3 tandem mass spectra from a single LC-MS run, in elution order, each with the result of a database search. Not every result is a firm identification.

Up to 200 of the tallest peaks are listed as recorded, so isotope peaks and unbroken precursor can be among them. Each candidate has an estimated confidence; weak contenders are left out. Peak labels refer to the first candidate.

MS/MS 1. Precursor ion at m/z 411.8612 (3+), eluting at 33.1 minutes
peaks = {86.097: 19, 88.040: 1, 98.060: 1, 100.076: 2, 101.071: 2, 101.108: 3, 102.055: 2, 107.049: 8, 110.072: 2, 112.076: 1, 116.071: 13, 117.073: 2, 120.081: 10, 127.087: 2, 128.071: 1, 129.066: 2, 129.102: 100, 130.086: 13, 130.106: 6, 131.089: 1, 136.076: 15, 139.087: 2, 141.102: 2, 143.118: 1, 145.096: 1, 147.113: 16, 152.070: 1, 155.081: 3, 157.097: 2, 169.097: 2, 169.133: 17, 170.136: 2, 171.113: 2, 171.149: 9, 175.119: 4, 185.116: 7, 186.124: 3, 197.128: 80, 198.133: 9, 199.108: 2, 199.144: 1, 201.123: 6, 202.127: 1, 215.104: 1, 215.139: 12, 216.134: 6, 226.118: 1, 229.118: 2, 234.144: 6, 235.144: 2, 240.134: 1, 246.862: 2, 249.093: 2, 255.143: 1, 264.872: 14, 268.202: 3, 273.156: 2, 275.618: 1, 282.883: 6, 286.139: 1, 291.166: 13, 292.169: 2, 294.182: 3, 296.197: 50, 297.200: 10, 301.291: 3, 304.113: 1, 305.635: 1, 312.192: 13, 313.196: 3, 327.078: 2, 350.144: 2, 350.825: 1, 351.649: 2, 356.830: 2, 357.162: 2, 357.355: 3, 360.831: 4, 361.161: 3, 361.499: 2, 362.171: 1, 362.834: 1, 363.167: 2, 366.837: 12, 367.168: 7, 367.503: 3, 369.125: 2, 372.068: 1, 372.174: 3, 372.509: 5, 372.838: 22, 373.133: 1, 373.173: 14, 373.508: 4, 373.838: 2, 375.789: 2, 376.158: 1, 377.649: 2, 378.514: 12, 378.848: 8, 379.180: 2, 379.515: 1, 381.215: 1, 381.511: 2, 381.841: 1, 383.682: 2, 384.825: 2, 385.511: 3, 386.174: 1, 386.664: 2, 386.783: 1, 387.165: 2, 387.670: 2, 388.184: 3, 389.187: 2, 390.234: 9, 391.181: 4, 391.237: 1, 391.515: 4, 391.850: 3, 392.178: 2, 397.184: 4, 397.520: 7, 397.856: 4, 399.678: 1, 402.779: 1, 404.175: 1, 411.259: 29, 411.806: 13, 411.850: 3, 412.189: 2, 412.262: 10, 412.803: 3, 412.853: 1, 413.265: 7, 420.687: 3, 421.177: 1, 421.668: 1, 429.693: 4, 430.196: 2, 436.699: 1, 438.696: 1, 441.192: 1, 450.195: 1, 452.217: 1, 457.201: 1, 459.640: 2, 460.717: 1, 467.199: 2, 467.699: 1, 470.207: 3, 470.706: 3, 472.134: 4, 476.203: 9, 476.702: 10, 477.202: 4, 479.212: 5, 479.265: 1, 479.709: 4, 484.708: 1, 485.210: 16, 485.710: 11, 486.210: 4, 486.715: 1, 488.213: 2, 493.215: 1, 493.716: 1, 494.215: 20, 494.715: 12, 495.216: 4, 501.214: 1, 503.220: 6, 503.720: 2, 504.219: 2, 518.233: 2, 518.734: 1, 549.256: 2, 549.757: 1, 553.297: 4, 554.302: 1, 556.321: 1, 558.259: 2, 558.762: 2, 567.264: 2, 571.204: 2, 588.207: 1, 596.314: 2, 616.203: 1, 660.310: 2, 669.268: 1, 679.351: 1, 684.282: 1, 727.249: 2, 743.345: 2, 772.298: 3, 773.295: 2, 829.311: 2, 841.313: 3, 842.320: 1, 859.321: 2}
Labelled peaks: none made
Peptide call: unidentified
Observed mass: 1232.562 Da

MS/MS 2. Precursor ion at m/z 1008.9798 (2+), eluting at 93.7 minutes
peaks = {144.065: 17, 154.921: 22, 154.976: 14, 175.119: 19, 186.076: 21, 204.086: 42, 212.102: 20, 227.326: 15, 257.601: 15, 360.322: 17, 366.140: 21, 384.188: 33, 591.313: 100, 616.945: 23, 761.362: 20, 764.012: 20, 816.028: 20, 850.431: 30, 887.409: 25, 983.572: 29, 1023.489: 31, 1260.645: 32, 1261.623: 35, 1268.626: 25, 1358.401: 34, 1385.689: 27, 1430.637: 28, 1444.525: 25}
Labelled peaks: none made
Peptide call: unassigned
Observed mass: 2015.945 Da

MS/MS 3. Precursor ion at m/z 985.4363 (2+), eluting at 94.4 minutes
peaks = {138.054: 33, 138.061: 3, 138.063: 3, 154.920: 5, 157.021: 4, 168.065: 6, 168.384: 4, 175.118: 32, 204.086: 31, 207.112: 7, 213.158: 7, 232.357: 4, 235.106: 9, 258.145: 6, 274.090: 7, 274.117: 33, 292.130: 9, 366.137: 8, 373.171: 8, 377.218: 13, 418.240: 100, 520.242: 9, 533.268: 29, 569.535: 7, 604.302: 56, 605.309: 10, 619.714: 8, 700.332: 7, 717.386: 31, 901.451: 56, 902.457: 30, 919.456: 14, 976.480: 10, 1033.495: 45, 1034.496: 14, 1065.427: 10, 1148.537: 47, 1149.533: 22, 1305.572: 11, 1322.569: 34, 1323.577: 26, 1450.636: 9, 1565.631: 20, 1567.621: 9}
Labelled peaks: none made
Peptide call: no reliable match
Observed mass: 1968.858 Da

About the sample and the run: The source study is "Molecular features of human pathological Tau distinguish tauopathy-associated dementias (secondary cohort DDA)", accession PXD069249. Organism: Homo sapiens. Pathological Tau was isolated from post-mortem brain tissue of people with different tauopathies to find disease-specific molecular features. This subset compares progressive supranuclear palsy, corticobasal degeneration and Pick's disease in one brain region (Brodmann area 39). Experimental condition: material: brain tissue, Brodmann area 39; extract: sarkosyl-insoluble fraction; clinical group: corticobasal degeneration. The proteins had been digested by trypsin. How were the spectra acquired? On Q Exactive HF, using HCD.